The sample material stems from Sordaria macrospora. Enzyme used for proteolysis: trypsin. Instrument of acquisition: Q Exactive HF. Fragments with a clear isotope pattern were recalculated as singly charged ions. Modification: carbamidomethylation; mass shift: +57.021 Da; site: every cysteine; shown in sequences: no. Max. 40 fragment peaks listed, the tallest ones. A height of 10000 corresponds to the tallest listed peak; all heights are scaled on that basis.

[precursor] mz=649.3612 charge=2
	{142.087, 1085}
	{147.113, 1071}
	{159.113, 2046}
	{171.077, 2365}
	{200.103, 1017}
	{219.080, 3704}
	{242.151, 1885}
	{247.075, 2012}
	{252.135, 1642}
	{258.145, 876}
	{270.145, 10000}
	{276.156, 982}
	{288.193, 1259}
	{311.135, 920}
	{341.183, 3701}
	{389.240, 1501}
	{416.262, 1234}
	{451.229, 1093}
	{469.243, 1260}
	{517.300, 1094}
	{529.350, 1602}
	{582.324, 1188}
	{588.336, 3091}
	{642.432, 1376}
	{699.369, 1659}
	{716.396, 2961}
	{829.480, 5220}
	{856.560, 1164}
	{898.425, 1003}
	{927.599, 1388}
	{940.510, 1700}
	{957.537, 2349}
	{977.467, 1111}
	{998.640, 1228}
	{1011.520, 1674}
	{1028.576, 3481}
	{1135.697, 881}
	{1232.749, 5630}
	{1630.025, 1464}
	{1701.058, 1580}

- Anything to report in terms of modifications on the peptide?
  Yep: formylation on the N-terminus.

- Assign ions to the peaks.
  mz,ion
147.113,y1
276.156,y2
389.240,y3
517.300,y4
588.336,y5
716.396,y6
829.480,y7
957.537,y8
1028.576,y9
142.087,b1
270.145,b2
341.183,b3
469.243,b4
582.324,b5
258.145,y2-H2O
699.369,y6-NH3
940.510,y8-NH3
252.135,b2-H2O
451.229,b4-H2O
242.151,a2
200.103,internal QA

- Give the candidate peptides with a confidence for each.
    (+27.99)-LQAQLQAQLEK: fairly confident

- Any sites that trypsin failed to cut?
  No site was missed.